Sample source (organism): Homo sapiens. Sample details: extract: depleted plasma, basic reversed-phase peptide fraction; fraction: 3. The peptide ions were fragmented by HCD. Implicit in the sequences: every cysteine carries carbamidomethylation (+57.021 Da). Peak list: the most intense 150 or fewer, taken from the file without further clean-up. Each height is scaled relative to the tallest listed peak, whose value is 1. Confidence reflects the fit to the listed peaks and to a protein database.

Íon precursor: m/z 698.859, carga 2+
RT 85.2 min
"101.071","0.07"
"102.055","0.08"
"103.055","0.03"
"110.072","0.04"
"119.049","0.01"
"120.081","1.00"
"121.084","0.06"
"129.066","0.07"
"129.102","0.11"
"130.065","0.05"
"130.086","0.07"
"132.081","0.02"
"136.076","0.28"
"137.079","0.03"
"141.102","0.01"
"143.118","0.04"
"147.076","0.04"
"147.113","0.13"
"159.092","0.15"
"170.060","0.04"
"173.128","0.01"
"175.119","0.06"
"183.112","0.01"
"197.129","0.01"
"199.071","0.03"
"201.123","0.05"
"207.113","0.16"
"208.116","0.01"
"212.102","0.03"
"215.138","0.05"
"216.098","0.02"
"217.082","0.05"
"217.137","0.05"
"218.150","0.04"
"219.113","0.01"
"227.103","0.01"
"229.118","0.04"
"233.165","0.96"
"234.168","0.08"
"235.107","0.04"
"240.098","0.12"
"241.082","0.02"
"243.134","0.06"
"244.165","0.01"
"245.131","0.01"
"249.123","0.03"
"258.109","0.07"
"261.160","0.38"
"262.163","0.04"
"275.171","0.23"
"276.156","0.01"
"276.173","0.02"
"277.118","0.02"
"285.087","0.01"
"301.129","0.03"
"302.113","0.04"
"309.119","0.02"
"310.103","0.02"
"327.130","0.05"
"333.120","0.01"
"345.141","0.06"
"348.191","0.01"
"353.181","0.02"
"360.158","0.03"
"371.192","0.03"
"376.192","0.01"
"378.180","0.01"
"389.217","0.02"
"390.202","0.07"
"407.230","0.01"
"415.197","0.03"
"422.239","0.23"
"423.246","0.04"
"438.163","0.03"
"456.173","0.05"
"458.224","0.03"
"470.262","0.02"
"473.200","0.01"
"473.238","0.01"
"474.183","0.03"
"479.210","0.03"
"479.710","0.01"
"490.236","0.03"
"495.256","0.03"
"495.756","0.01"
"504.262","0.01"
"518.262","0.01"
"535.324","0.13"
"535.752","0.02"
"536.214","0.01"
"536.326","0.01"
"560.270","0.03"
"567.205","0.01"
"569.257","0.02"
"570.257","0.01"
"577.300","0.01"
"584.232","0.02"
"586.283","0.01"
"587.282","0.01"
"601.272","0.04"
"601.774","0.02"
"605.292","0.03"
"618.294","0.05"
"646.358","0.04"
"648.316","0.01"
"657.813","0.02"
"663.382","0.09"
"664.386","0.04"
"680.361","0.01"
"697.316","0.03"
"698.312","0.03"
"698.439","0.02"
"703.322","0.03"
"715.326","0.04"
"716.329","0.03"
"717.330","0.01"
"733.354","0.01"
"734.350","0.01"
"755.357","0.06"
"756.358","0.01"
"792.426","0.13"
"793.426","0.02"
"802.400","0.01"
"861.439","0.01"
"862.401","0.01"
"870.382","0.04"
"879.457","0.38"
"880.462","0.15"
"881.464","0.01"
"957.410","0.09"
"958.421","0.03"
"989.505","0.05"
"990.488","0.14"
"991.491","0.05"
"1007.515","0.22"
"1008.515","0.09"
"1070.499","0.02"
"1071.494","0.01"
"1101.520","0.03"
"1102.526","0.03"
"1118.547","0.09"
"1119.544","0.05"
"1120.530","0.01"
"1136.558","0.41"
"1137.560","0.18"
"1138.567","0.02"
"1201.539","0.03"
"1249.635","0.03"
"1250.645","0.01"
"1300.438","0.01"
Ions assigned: 101.071 immonium Q, 102.055 immonium E, 120.081 immonium F, 121.084 immonium F iso1, 129.066 int GA, 129.102 y1-H2O, 130.086 y1-NH3, 147.113 y1, 199.071 int SE-H2O, 201.123 y2-NH3, 215.138 int LE-CO, 216.098 int QS, 217.082 int SE, 218.150 y2, 233.165 a2, 234.168 a2 iso1, 240.098 int EQ-H2O, 243.134 int LE, 258.109 int EQ, 261.160 b2, 262.163 b2 iso1, 275.171 y3, 276.173 y3 iso1, 327.130 int EQS-H2O, 345.141 int EQS, 353.181 int LEQ-H2O, 371.192 int LEQ, 389.217 int QLF, 390.202 b3, 422.239 y4, 423.246 y4 iso1, 458.224 int LEQS, 473.200 int QSEQ, 474.183 int EQSE, 495.256 y9-H2O²⁺, 495.756 y9-H2O²⁺ iso1, 504.262 y9²⁺, 518.262 b4, 535.324 y5, 536.326 y5 iso1, 560.270 y10-NH3²⁺, 577.300 a5, 605.292 b5, 646.358 y6-NH3, 663.382 y6, 664.386 y6 iso1, 792.426 y7, 793.426 y7 iso1, 861.439 y8-H2O, 862.401 b7, 879.457 y8, 880.462 y8 iso1, 881.464 y8 iso2, 989.505 y9-H2O, 990.488 y9-NH3, 991.491 y9-NH3 iso1, 1007.515 y9, 1008.515 y9 iso1, 1118.547 y10-H2O, 1119.544 y10-H2O iso1, 1136.558 y10, 1137.560 y10 iso1, 1138.567 y10 iso2, 1249.635 y11, 1250.645 y11 iso1
Proposed peptide: FLEQSEQLFGAK (99%)
PTMs: none
Calculated monoisotopic mass: 1395.7034 Da
Intensity explained: 73%
Source protein: Alpha-2-antiplasmin (SERPINF2, P08697)
Taxon: Homo sapiens
Neutral mass: 1395.703 Da